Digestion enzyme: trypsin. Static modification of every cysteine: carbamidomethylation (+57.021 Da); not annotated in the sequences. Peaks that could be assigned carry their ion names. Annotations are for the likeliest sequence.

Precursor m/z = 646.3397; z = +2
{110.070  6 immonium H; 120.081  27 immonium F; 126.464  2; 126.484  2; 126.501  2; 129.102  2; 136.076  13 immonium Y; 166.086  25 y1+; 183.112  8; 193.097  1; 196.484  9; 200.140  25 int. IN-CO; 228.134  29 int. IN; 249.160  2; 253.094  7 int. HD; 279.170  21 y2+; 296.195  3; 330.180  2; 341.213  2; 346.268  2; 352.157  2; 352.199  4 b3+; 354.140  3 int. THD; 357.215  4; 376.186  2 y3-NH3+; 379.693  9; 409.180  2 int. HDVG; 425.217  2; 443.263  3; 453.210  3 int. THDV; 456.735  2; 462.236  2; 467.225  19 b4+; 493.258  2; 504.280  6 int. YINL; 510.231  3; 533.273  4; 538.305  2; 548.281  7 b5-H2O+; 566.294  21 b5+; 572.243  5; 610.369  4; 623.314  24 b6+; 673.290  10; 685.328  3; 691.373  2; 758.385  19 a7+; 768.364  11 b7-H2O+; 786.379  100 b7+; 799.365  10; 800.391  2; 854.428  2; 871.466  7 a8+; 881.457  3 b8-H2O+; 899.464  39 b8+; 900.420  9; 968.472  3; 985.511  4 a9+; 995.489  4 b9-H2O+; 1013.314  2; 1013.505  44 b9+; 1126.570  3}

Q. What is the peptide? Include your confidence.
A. ITHDVGYINLF (confidence 0.99)